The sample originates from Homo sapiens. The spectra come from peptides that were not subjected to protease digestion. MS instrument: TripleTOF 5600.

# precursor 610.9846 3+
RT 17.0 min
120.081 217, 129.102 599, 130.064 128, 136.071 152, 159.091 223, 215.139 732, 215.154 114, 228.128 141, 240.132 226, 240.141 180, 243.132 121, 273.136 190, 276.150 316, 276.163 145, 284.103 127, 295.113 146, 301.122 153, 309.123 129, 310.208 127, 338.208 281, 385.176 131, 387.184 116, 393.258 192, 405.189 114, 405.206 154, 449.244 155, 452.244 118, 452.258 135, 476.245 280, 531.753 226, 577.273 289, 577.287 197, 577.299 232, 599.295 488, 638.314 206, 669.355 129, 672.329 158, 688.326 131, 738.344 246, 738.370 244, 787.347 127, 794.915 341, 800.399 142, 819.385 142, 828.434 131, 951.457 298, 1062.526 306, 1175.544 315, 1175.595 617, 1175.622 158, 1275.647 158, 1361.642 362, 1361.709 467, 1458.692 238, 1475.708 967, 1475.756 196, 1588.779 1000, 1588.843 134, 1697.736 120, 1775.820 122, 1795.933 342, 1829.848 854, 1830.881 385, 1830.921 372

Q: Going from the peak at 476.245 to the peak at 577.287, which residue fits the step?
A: The gap equals 101.042 and corresponds to threonine (T), which has a residue mass of 101.048.

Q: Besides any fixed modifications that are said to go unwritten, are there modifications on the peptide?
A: Modifications to report: none.

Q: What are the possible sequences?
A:
  EIINWLDKNQTAEKE (99%)

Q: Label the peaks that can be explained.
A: 1588.779 [y13] | 1475.708 [y12] | 215.139 [a2] | 1175.595 [y10] | 1830.921 [precursor] | 1361.642 [y11] | 794.915 [y13^2] | 276.150 [y2] | 1062.526 [y9] | 338.208 [b3-H2O] | 476.245 [y4] | 738.370 [y12^2] | 1458.692 [y12-NH3] | 531.753 [y9^2] | 159.091 [immonium W] | 638.314 [b5-H2O] | 577.287 [y5] | 672.329 [y11-H2O^2] | 405.206 [y3] | 819.385 [y7] | 688.326 [y6-NH3] | 669.355 [b11-H2O^2] | 130.064 [y2-NH3^2] | 243.132 [b2] | 452.244 [b4-H2O] | 387.184 [y3-H2O]

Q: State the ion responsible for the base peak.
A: Identity of m/z 1588.779: y13 - the last 13 residues (INWLDKNQTAEKE), charge 1+.